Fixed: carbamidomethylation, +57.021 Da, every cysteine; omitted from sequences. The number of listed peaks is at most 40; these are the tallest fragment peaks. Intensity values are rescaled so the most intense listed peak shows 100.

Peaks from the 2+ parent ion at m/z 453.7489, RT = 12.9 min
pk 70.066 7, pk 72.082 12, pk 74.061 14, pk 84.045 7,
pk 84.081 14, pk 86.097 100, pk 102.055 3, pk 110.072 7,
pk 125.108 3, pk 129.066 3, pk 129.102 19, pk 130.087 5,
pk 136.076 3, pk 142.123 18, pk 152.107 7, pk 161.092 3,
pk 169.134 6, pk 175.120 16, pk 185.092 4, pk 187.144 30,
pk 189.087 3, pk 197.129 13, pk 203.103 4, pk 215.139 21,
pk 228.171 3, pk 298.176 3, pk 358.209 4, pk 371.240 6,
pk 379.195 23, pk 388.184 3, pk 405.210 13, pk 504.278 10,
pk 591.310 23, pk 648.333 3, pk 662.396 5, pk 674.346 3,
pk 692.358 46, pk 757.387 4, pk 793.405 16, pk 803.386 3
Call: LTTSVTER
Estimated probability: 99%
Modifications: none
Chemical formula: C37H67N11O15
Calculated mass: 905.4818 Da
Mass error: +1.6 ppm
Bond coverage: 6 of 7
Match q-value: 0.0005
Interpreted peaks:
| m/z | ion |
|---|---|
| 175.12 | y1 |
| 405.21 | y3 |
| 504.28 | y4 |
| 591.31 | y5 |
| 692.36 | y6 |
| 793.41 | y7 |
| 215.14 | b2 |
| 388.18 | y3-NH3 |
| 674.35 | y6-H2O |
| 197.13 | b2-H2O |
| 298.18 | b3-H2O |
| 187.14 | a2 |
| 161.09 | internal TS-CO |
| 185.09 | internal TT-H2O |
| 189.09 | internal TS |
| 203.10 | internal TT |
| 72.08 | imm. V |
| 74.06 | imm. T |
| 84.05 | imm. E-H2O |
| 86.10 | imm. L/I |
| 102.06 | imm. E |

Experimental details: The peptides come from proteins digested with trypsin. The experiment used HCD for fragmentation.